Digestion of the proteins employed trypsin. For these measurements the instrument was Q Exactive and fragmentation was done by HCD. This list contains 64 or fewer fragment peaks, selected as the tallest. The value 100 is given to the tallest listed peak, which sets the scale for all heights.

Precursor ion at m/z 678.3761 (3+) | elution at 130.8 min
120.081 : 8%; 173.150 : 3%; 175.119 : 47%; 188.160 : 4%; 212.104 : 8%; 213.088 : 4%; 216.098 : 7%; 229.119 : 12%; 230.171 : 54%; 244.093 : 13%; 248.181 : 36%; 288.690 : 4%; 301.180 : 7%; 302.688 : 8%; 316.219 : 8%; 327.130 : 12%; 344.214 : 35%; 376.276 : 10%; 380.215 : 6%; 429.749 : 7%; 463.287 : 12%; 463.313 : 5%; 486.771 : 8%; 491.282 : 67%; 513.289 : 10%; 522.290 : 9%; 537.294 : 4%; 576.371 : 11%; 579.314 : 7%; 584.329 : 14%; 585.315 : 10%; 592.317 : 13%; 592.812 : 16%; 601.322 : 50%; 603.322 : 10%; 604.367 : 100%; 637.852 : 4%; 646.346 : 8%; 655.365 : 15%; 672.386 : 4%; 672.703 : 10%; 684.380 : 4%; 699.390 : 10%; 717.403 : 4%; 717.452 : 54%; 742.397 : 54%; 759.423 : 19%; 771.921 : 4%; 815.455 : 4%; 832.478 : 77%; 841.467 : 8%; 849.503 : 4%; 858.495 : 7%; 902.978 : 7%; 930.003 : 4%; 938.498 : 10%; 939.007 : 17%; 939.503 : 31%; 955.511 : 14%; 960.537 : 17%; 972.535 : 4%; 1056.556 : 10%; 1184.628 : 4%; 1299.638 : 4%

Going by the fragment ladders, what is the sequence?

The precursor has m/z 678.3761 and charge 3+, which gives a neutral mass of 2032.106 Da.

y fragments, read from the C-terminus, starting with one water and one proton (19.018):
y1 175.119: +156.101 = R
y? 672.386: +497.267 = an unread stretch
y? 759.423: +87.037 = S
y? 858.495: +99.072 = V
y? 972.535: +114.040 = N
Mass difference, last y ion to MH+: 1060.58 = an unread stretch

Here is the b series, read from the N-terminus and starting from a proton (1.007):
b1 344.214: +343.207 = N with the terminal +229.16
b2 491.282: +147.068 = F
b3 604.367: +113.085 = L/I
b4 717.452: +113.085 = L/I
b5 832.478: +115.026 = D
b6 960.537: +128.059 = Q

Across the two ladders, b 960.537 to the complement of y 972.535: 101.05 = T

Partial sequence: [+229.1629]-NFLLDQTNVS<gap 497.267>R. L stands for leucine or isoleucine, which have the same mass.

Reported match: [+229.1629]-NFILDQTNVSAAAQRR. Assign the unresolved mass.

497.267: AAAQR, 497.271 by calculation
Peptide mass: 2032.102 Da (calculated).

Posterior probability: 99%
Annotated peaks: 120.081: imm(F) | 175.119: y1 | 216.098: internal TN | 229.119: internal LD | 230.171: intact tag | 244.093: internal DQ | 301.180: y5 2+ | 316.219: a1 | 344.214: b1 | 380.215: y7 2+ | 429.749: y8 2+ | 463.287: a2 | 486.771: y9 2+ | 491.282: b2 | 513.289: y4-NH3 | 537.294: y10 2+ | 576.371: a3 | 584.329: y5-NH3 | 592.317: y11-H2O 2+ | 592.812: y11-NH3 2+ | 601.322: y11 2+ | 604.367: b3 | 655.365: y6-NH3 | 672.386: y6 | 672.703: prec-NH3 3+ | 717.452: b4 | 742.397: y7-NH3 | 759.423: y7 | 771.921: y14 2+ | 815.455: b5-NH3 | 832.478: b5 | 841.467: y8-NH3 | 858.495: y8 | 930.003: b15 2+ | 955.511: y9-NH3 | 960.537: b6 | 972.535: y9 | 1056.556: y10-NH3 | 1299.638: y12-NH3